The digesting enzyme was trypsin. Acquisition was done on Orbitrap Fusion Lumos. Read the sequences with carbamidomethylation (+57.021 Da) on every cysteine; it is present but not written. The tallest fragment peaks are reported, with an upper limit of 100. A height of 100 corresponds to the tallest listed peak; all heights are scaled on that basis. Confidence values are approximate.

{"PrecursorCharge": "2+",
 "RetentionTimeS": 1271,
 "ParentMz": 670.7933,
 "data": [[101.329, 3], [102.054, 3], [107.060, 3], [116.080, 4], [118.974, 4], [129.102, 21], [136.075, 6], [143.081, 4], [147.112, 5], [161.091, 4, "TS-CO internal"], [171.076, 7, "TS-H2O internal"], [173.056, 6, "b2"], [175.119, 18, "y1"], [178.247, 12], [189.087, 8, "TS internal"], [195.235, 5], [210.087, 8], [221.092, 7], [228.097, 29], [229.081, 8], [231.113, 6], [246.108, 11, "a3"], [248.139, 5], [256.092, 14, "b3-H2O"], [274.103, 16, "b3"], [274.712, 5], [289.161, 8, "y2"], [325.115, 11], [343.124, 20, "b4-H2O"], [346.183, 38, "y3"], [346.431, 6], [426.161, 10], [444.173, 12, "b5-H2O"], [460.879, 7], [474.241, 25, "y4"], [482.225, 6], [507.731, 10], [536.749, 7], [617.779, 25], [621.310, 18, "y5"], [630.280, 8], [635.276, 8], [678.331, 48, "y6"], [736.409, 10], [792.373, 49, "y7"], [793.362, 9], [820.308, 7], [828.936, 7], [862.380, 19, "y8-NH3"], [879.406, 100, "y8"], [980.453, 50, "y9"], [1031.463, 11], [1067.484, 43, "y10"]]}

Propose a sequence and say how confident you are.
#1 DGTSTSNGFQGNR, probability 99%

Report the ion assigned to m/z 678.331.
What appears at m/z 678.331 is y6, namely the last 6 residues (GFQGNR), charge 1+.